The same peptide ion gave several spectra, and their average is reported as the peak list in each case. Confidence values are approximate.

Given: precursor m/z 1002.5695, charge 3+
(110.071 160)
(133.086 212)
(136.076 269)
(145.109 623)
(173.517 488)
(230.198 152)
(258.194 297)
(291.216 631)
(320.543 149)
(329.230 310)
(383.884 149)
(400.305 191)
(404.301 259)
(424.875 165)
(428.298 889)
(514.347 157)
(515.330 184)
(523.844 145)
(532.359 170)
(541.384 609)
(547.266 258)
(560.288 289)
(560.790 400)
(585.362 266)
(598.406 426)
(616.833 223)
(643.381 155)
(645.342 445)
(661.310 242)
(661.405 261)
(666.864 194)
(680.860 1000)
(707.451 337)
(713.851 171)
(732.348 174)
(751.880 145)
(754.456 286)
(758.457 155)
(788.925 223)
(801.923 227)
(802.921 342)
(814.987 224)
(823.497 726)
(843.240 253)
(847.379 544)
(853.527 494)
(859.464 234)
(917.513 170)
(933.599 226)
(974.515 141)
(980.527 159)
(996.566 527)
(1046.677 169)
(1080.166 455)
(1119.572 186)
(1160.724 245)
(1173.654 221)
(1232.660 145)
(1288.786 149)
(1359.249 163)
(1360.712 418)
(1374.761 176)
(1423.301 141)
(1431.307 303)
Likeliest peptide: (itraq4)-LC(cam)ENADK(itraq4)LGAPFLQNLK(itraq4)EQLK(itraq4)
Certainty: 0.99
Mods: an iTRAQ 4-plex tag on the N-terminus, carbamidomethylation on C2, an iTRAQ 4-plex tag on K7, an iTRAQ 4-plex tag on K17 and an iTRAQ 4-plex tag on K21
Calculated monoisotopic mass: 3004.6867 Da
Explained intensity: 58%
Backbone bonds with an ion: 18 of 20
Organism: Plasmodium falciparum
Residues the ladder does not order: C2-E3, P11-F12
Fragment annotation: 291.216 y1, 404.301 y2, 532.359 y3, 661.405 y4, 933.599 y5, 1046.677 y6, 523.844 y6(2+), 1160.724 y7, 1288.786 y8, 823.497 y11(2+), 1080.166 y15(2+), 1374.761 y20(2+), 258.194 b1, 547.266 b3, 661.310 b4, 732.348 b5, 847.379 b6, 1119.572 b7, 560.288 b7(2+), 1232.660 b8, 616.833 b8(2+), 645.342 b9(2+), 1360.712 b10, 680.860 b10(2+), 802.921 b12(2+), 859.464 b13(2+), 980.527 b15(2+), 514.347 y3-H2O, 515.330 y3-NH3, 643.381 y4-H2O, 814.987 y11-NH3(2+), 230.198 a1, 996.566 parent-H2O(3+), 145.109 cleaved tag, 560.790 b7(2+) iso1

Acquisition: Species: Plasmodium falciparum. Fragmentation = HCD.